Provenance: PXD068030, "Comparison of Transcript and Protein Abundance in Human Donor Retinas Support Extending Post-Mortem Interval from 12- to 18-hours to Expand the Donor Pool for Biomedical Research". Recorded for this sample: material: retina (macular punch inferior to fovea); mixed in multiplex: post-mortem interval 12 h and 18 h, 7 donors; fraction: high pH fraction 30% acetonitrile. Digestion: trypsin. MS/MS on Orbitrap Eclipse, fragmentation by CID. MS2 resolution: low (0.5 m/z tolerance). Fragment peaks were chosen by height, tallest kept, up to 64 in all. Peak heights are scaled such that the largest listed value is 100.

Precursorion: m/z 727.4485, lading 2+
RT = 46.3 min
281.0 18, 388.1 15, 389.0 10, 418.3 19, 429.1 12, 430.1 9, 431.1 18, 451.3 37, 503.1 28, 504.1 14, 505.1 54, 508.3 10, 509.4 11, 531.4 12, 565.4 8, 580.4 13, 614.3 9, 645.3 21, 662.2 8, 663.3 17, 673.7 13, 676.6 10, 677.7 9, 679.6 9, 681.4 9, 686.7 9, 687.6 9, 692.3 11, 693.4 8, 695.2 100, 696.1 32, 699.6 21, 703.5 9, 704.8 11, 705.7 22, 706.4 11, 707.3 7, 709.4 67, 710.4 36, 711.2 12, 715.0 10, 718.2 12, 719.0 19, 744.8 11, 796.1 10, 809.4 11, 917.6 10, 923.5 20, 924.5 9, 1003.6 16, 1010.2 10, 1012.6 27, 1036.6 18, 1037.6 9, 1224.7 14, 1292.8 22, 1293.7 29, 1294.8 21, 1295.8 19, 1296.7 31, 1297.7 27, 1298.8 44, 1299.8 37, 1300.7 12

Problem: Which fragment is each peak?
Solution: 451.3 -> y1; 580.4 -> y2; 681.4 -> y3; 809.4 -> y4; 923.5 -> y5; 1036.6 -> y6; 418.3 -> b1; 531.4 -> b2; 645.3 -> b3; 1003.6 -> b6; 924.5 -> y5+i; 1037.6 -> y6+i

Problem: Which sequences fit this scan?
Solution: (tmtpro)-LLNQTEK(tmtpro) (almost certain)

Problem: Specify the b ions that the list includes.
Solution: b1, b2, b3 and b6.

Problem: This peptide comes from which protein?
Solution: Coronin-2A (CORO2A, Q92828), residues 426 to 432.

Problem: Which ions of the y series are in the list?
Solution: y1, y2, y3, y4, y5 and y6.

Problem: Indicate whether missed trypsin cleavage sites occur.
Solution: Missed cleavages: none.